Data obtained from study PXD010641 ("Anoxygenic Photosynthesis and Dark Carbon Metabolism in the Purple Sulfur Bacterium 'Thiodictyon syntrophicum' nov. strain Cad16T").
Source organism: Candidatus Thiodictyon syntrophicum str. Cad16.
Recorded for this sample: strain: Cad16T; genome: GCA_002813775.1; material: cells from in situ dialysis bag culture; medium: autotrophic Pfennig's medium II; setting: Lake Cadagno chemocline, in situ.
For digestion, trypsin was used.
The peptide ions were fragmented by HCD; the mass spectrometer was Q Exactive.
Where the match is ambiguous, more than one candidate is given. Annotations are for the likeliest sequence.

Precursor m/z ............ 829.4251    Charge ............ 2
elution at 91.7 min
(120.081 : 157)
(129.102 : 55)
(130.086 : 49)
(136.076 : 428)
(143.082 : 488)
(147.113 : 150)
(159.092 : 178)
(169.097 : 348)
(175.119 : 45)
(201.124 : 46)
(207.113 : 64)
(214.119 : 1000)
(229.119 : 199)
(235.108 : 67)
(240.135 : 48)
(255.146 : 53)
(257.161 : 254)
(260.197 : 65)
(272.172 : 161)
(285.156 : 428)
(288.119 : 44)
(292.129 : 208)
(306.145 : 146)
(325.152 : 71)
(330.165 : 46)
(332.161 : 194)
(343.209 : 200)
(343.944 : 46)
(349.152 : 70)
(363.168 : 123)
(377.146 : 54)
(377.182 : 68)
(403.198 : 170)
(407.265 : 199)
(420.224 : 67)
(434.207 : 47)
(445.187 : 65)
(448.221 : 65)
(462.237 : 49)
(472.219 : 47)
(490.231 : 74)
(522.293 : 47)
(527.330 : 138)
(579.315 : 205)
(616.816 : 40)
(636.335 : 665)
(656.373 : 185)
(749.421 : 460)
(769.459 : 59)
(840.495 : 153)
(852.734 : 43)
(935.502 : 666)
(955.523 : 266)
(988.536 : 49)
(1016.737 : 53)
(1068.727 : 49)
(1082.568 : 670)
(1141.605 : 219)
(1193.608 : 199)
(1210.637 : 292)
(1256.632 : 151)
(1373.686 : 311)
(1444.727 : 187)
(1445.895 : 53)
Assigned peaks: 147.113: y1; 260.197: y2; 407.265: y3; 522.293: y4; 579.315: y5; 636.335: y6; 749.421: y7; 935.502: y8; 1082.568: y9; 1210.637: y10; 1373.686: y11; 1444.727: y12; 143.082: b2; 214.119: b3; 285.156: b4; 448.221: b5; 129.102: y1-H2O; 130.086: y1-NH3; 1193.608: y10-NH3; 257.161: a4; 420.224: a5; 207.113: internal AY-CO; 235.108: internal AY; 292.129: internal YQ; 306.145: internal AAY; 363.168: internal AYQ; 377.146: internal GGDF; 377.182: internal AAAY; 434.207: internal AAYQ; 120.081: immonium F; 136.076: immonium Y; 159.092: immonium W
Interpretation: AAAAYQFWLGGDFIK
Assignment confidence: firm
Molecular formula: C81H112N18O20; Error: +3.4 ppm; Bond coverage: 13 of 14; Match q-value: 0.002; From protein: Ribulose bisphosphate carboxylase (cbbM, H9ZYN0); Position in protein: 179-193; Precursor neutral mass: 1656.836 Da; Cleavage: one end was not made by the enzyme; Stretches of unproven order: none